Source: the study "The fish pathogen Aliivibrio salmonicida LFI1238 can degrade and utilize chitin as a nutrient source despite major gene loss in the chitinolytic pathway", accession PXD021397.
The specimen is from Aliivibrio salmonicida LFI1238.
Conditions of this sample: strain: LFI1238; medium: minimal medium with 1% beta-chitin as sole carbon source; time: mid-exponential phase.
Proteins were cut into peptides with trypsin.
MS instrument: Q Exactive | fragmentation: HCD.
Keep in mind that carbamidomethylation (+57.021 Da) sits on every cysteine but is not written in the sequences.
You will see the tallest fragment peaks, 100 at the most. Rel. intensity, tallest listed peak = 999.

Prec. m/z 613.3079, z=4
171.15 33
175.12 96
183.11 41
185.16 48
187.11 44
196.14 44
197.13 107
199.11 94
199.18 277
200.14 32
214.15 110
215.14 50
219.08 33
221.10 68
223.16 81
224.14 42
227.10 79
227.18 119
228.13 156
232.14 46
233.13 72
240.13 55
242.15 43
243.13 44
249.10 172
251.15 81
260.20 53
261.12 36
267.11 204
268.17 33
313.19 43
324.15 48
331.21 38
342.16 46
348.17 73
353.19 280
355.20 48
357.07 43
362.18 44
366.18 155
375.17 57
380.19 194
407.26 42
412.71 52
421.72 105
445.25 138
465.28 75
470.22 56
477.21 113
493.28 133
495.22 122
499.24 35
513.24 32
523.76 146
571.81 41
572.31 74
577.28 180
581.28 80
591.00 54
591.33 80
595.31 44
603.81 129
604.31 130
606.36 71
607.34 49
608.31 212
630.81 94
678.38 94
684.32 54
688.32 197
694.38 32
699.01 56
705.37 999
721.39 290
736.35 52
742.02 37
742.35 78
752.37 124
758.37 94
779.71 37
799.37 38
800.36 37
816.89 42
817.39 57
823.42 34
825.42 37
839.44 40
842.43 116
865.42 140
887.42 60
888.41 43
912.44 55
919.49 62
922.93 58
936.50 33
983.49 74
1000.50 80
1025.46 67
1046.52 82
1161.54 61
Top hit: ILEHIDPEKDVDGFHPYNVGR
Certainty: 99%
Modified residues: none | Formula: C110H164N30O34 | Calculated mass: 2449.2026 Da | Precursor mass error: -0.1 ppm | Share of listed intensity explained: 68% | Protein: Bifunctional protein FolD (folD, B6EIM4) | Residues whose order the peaks leave open: G13-F14
Annotated peaks:
| m/z | ion |
|---|---|
| 705.37 | y6 |
| 721.39 | b6 |
| 353.19 | y6^2+ |
| 199.18 | a2 |
| 608.31 | y5 |
| 267.11 | int EH |
| 688.32 | y12^2+ |
| 380.19 | int LEH |
| 577.28 | y15^3+ |
| 249.10 | int EH-H2O |
| 366.18 | int HID |
| 523.76 | y9^2+ |
| 865.42 | y15^2+ |
| 445.25 | y4 |
| 493.28 | b4 |
| 752.37 | y13^2+ |
| 495.22 | int EHID |
| 227.18 | b2 |
| 842.43 | y7 |
| 421.72 | y7^2+ |
| 175.12 | y1 |
| 630.81 | y11^2+ |
| 199.11 | int PE-CO |
| 1046.52 | y9 |
| 251.15 | int HI |
| 223.16 | int HI-CO |
| 581.28 | y10^2+ |
| 227.10 | int PE |
| 742.35 | y19^3+ isotope |
| 465.28 | a4 |
| 233.13 | int PY-CO |
| 606.36 | b5 |
| 1161.54 | y10 |
| 922.93 | y16^2+ |
| 375.17 | int PYN |
| 817.39 | y14^2+ isotope |
| 699.01 | y18^3+ |
| 470.22 | int DPEK |
| 684.32 | int PEKDVD |
| 215.14 | int LE-CO |
| 355.20 | int PEK |
| 342.16 | int GFH |
| 232.14 | y2 |
| 362.18 | int LEH-H2O |
| 243.13 | int LE |
| 816.89 | y14^2+ |
| 331.21 | y3 |
| 742.02 | y19^3+ |
| 779.71 | y20^3+ |
| 261.12 | int PY |